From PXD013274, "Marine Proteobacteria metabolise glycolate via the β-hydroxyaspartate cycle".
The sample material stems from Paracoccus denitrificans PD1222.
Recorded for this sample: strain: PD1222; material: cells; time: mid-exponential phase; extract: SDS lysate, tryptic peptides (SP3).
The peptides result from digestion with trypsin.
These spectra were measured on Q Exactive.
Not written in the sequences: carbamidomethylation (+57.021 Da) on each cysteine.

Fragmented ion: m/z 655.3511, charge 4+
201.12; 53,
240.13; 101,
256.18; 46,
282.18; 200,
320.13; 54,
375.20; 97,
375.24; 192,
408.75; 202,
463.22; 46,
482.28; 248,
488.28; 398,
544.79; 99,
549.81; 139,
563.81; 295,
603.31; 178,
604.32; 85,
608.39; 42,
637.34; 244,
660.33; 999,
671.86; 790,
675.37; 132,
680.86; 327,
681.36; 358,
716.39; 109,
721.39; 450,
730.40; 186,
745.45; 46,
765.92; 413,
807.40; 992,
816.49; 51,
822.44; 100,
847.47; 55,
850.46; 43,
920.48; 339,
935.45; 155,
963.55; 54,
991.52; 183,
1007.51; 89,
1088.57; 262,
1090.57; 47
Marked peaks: [(375.20, "y3 +AER"), (488.28, "y4 +I"), (603.31, "y5 +D"), (660.33, "y6 +G"), (807.40, "y7 +F"), (920.48, "y8 +L"), (991.52, "y9 +A"), (1088.57, "y10 +P"), (544.79, "y10^2+"), (256.18, "b2 +VR"), (608.39, "b6"), (745.45, "b7 +H"), (816.49, "b8 +A"), (408.75, "b8^2+"), (963.55, "b9 +F"), (482.28, "b9^2+"), (563.81, "b10^2+ +Y"), (637.34, "b11^2+ +F"), (680.86, "b12^2+ +S"), (730.40, "b13^2+ +V"), (765.92, "b14^2+ +A"), (671.86, "b12-18^2+"), (721.39, "b13-18^2+"), (240.13, "int. APA"), (282.18, "int. PAL"), (320.13, "int. FGD"), (681.36, "b12^2+ isotope")]
Candidate peptides:
* VRPGVVHAFYFSVAPALFGDIAER (confidence 0.99)
Theoretical neutral mass: 2617.3805 Da | Precursor mass error: -2.0 ppm | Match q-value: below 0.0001 | Protein match: Glucose-6-phosphate 1-dehydrogenase (zwf, A1B3F0) | Species: Paracoccus denitrificans